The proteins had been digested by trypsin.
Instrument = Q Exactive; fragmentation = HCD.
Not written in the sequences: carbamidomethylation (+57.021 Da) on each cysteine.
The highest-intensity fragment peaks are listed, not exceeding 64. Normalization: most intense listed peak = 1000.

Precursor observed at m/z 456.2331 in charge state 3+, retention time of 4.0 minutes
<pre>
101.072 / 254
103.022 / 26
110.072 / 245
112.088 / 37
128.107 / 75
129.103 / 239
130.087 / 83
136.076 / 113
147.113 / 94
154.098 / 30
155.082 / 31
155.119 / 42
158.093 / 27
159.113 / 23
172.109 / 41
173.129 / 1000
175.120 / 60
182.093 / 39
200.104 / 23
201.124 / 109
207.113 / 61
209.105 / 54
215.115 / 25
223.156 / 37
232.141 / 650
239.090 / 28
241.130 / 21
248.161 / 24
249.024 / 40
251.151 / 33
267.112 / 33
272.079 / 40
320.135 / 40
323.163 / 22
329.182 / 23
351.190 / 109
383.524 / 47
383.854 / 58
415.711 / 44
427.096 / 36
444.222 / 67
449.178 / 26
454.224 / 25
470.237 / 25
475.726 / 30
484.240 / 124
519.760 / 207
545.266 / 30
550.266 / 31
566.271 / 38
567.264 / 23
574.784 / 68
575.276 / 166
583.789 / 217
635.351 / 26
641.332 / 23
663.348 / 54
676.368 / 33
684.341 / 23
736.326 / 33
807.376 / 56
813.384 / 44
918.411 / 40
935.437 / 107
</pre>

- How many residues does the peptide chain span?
  The peptide is 12 residues long.

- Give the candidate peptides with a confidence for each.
  TVQAHETRPDGR - confident, 99%

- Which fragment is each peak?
  101.072 imm(Q) | 110.072 imm(H) | 112.088 imm(R-17) | 158.093 y1-17 | 172.109 internal QA-28 | 173.129 a2 | 175.120 y1 | 200.104 internal QA | 201.124 b2 | 209.105 internal AH | 215.115 y2-17 | 232.141 y2 | 267.112 internal HE | 329.182 b3 | 351.190 y6^2+ | 415.711 y7^2+ | 444.222 y4 | 470.237 internal TRPD | 475.726 y8-17^2+ | 484.240 y8^2+ | 519.760 y9^2+ | 574.784 y10-18^2+ | 575.276 y10-17^2+ | 583.789 y10^2+ | 684.341 y6-17 | 813.384 y7-17

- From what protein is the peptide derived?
  Nitrite oxidoreductase subunit A (narG, Q1PZD8, Kuenenia stuttgartiensis), residues 1029 to 1040.